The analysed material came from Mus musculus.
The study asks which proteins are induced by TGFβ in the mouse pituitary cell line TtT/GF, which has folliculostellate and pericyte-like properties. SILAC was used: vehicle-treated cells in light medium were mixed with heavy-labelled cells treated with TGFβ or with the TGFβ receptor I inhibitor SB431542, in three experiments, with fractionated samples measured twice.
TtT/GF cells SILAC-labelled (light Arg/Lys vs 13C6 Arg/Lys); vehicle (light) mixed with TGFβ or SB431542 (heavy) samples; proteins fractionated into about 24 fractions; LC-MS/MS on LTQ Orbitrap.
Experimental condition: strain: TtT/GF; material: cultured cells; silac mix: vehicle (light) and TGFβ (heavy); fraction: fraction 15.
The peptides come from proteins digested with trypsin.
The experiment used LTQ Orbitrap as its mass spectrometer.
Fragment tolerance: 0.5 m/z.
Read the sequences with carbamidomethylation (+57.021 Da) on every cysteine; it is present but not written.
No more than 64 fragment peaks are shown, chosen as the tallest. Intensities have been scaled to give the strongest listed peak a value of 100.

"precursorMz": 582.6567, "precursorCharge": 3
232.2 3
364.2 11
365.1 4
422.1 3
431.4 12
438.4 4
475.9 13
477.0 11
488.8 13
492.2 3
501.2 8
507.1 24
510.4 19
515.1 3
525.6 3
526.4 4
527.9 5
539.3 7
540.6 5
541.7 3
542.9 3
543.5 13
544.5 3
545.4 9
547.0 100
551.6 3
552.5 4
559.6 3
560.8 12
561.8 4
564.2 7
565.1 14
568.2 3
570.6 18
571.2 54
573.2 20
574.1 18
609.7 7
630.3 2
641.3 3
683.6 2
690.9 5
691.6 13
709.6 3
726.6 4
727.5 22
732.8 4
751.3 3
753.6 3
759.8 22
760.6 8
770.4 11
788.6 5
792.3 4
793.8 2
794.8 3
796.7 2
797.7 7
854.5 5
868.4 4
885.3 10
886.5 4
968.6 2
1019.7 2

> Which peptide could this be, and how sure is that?
1. LNHYLEDK(+6.02)PSPPPVK(+6.02), very strong

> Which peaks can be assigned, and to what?
543.5 is y5; 727.5 is y7; 364.2 is y7^2; 431.4 is y8^2; 488.8 is y9^2; 691.6 is y12^2; 759.8 is y13^2; 507.1 is y13^3; 641.3 is b5; 770.4 is b6; 885.3 is b7; 1019.7 is b8; 510.4 is b8^2 or b4-18; 544.5 is y5 M+1; 886.5 is b7 M+1